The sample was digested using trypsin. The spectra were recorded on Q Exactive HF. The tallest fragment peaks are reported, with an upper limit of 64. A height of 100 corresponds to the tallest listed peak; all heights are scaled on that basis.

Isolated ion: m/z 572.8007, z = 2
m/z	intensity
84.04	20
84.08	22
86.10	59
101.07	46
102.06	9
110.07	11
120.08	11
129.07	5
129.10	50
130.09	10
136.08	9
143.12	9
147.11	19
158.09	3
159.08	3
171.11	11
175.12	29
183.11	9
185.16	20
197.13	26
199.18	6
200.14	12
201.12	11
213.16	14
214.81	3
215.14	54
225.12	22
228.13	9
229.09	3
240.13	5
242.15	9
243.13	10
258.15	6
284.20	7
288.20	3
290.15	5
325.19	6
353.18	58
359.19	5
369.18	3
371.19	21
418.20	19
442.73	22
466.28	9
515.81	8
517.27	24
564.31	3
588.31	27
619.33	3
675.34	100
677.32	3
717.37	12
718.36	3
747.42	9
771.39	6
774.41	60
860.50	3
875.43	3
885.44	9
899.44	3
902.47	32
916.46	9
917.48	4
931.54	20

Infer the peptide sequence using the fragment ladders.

Precursor record: m/z 572.8007 | charge 2+ | neutral mass 1143.587 Da.

y ladder from the C-terminus, baseline water + proton = 19.018:
y1 175.12: +156.10 = R
y2 290.15: +115.03 = D
y3 418.20: +128.05 = Q
y4 517.27: +99.07 = V
y5 588.31: +71.04 = A
y6 675.34: +87.03 = S
y7 774.41: +99.07 = V
y8 902.47: +128.06 = Q
Mass difference, last y ion to MH+: 242.12 = a mass that would fit E + L/I, or K + N

b ladder (N-terminus first), start = proton (1.007):
b2 243.13: +242.12 = a mass that would fit E + L/I, or K + N
b3 371.19: +128.06 = Q

Sequence with mass gaps: [gap 242.12]QVSAVQDR.

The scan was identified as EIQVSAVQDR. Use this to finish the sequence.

Gap 242.12 -> EI (242.127)
Peptide mass: 1143.588 Da (calculated).

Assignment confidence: almost certain, 99%
Labelled peaks: imm E-18 84.04 | imm L/I 86.10 | imm Q 101.07 | a1 102.06 | int(AV-28) 143.12 | y1-17 158.09 | int(SA) 159.08 | int(AV) 171.11 | y1 175.12 | int(QV-28) 200.14 | a2 215.14 | b2-18 225.12 | int(QV) 228.13 | int(VSA-18) 240.13 | int(IQ) 242.15 | b2 243.13 | int(VSA) 258.15 | y2 290.15 | b3-18 353.18 | b3 371.19 | y3 418.20 | y8-18^2 442.73 | y4 517.27 | y5 588.31 | y6 675.34 | y7 774.41 | y8-17 885.44 | y8 902.47
Further peaks fit a co-eluting peptide: IVAIKETLEK, charge 2, m/z 572.35; its peaks: y1 147.11 | b2 213.16 | b3 284.20 | y5 619.33 | y6 747.42 | y7 860.50 | y8 931.54